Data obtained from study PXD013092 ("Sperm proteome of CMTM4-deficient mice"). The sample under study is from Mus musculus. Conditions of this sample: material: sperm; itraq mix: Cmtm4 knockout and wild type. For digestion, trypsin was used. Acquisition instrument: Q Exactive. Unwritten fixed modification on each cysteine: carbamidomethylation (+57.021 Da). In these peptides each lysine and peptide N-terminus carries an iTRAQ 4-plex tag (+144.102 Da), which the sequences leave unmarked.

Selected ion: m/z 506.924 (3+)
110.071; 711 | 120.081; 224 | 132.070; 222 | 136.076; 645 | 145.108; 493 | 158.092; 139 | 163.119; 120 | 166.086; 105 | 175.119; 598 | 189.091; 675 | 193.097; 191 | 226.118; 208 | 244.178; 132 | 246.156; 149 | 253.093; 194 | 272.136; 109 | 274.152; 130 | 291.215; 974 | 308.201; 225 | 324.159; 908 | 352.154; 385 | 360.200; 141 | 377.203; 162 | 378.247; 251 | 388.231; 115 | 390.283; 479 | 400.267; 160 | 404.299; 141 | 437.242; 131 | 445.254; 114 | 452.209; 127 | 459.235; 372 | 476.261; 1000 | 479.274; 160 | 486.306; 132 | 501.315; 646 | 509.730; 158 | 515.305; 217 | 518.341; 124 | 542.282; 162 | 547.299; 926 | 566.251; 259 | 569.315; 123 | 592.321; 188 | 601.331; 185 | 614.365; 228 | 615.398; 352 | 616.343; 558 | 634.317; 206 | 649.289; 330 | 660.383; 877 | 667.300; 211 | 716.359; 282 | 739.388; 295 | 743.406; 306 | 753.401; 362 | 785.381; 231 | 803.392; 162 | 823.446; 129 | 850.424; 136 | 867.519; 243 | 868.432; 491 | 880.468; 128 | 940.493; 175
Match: FCNTVHDIVNR - 0.99
Modifications: only the fixed ones; Theoretical neutral mass: 1517.7531 Da; Bonds covered: 8 of 10; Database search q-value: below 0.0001; Source protein: Cleavage and polyadenylation specificity factor subunit 3 (Cpsf3, Q9QXK7); Protein's organism: Mus musculus; Residues the ladder does not order: F1-C2, V9-N10
Ion assignments:
110.071: imm. H
120.081: imm. F
145.108: whole tag
158.092: y1-NH3
175.119: y1
272.136: y2-NH3
377.203: y6(2+)
388.231: y3
452.209: b2
501.315: y4
509.730: b7(2+)
566.251: b3
616.343: y5
649.289: b4-H2O
667.300: b4
753.401: y6